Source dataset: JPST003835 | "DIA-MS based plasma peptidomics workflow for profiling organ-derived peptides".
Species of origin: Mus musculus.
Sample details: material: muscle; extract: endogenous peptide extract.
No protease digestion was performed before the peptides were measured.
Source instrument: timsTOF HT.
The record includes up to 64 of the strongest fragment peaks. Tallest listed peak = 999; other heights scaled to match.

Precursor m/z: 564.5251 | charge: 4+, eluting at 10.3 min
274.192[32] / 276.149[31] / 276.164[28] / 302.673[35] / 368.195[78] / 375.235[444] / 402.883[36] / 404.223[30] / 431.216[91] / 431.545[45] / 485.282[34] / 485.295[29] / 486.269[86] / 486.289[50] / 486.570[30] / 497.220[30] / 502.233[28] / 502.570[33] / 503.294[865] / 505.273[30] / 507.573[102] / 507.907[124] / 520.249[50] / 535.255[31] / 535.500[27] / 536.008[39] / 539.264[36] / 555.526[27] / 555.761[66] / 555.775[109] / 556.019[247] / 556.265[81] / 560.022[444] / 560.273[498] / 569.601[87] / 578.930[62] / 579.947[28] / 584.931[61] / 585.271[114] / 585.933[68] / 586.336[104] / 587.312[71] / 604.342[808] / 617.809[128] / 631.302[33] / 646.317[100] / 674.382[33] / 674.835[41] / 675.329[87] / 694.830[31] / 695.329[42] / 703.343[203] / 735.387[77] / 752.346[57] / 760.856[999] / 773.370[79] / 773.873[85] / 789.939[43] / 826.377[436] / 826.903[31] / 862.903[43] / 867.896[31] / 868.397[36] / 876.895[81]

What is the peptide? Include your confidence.
1. MQSQRRVYGQGGGDMTQTRV (99%)

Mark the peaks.
302.673 y5 2+; 368.195 y6 2+; 375.235 y3; 431.216 b11 3+; 485.282 y4-H2O; 486.269 y4-NH3; 502.233 y10-H2O 2+; 503.294 y4; 507.573 b14 3+; 507.907 b14 3+ isotope; 560.022 precursor-H2O 4+; 560.273 precursor-NH3 4+; 584.931 b16 3+; 586.336 y5-H2O; 587.312 y5-NH3; 604.342 y5; 617.809 b10 2+; 631.302 b5; 646.317 b11 2+; 674.835 b12 2+; 694.830 b13-NH3 2+; 695.329 b13-NH3 2+ isotope; 703.343 b13 2+; 735.387 y6; 752.346 b14-NH3 2+; 760.856 b14 2+; 826.377 b15 2+; 867.896 b16-H2O 2+; 868.397 b16-H2O 2+ isotope; 876.895 b16 2+

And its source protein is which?
Svs2 protein (Semg1, Q3B802), residues 65 to 84 (shared; other genes: 1).